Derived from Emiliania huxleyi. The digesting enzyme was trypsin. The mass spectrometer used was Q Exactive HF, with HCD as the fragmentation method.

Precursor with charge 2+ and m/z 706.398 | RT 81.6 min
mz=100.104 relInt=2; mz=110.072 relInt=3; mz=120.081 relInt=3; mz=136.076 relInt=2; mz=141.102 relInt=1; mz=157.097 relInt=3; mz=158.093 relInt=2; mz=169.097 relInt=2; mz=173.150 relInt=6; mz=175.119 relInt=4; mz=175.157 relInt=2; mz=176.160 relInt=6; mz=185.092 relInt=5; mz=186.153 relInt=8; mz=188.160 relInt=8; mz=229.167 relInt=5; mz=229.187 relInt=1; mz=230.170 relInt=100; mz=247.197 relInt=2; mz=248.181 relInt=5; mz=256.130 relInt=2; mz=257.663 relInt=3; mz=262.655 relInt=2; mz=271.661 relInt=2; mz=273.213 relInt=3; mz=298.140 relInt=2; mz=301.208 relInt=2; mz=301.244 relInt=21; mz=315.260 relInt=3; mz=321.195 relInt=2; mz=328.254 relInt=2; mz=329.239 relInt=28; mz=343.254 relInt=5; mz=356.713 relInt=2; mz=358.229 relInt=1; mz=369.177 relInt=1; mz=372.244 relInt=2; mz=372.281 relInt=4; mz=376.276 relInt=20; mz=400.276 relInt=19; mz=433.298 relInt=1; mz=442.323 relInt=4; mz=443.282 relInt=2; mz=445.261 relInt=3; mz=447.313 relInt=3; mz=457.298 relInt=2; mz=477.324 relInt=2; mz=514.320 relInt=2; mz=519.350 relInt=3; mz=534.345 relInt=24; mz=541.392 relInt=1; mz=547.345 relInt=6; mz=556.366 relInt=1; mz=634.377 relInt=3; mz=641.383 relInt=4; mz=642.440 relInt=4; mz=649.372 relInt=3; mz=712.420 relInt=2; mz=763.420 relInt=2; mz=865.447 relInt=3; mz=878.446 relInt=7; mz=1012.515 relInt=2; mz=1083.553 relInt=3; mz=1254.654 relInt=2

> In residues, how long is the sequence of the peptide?
The peptide is 9 residues long.

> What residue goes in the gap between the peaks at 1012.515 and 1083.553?
The separation is 71.038, consistent with alanine (A) at residue mass 71.037.

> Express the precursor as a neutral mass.
1410.781 Da, found by subtracting 1.00728 from the m/z and multiplying the difference by 2.

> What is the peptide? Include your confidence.
- [TMT6plex]-VAFSEDGTK[TMT6plex]	0.99

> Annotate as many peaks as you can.
mz,ion
230.170,whole tag
329.239,b1
534.345,y3
301.244,a1
376.276,y1
400.276,b2
878.446,b6
547.345,b3
372.281,a2
865.447,y6
649.372,y4
1083.553,y8
120.081,F immonium
519.350,a3
634.377,b4
477.324,y2
763.420,b5
1012.515,y7

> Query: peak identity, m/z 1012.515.
The annotation at m/z 1012.515 is y7, which stands for the last 7 residues (FSEDGTK), charge 1+.